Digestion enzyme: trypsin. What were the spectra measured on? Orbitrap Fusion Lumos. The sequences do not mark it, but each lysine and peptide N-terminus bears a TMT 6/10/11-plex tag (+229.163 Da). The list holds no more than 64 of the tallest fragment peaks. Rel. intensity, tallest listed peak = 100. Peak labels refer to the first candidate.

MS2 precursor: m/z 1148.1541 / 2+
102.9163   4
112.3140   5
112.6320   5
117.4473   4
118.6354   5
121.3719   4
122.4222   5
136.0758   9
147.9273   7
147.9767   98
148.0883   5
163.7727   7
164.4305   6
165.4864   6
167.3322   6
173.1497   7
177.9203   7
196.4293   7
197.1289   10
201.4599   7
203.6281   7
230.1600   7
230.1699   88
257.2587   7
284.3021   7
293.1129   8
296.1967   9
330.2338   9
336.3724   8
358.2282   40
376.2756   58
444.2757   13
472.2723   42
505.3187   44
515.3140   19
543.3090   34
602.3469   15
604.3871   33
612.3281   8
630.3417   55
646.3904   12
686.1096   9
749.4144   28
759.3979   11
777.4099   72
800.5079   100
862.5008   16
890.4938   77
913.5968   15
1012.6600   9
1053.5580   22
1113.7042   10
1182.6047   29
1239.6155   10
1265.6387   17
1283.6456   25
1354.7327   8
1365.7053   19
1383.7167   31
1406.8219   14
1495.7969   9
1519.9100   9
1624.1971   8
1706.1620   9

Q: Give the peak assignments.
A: 800.5079 (y5) | 230.1699 (whole tag) | 890.4938 (b6) | 777.4099 (b5) | 376.2756 (y1) | 630.3417 (b4) | 505.3187 (y2) | 472.2723 (b2) | 358.2282 (b1) | 543.3090 (b3) | 604.3871 (y3) | 1182.6047 (b8) | 749.4144 (a5) | 1283.6456 (b9) | 1053.5580 (b7) | 515.3140 (a3) | 1265.6387 (b9-H2O) | 862.5008 (a6) | 913.5968 (y6) | 602.3469 (a4) | 444.2757 (a2) | 759.3979 (b5-H2O) | 1113.7042 (y8) | 197.1289 (int PV) | 1012.6600 (y7) | 136.0758 (immonium Y) | 1495.7969 (b11) | 296.1967 (int PVV) | 330.2338 (a1) | 293.1129 (int YE) | 612.3281 (b4-H2O)

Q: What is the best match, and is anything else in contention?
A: QNASFLYETVLPVVEK 99%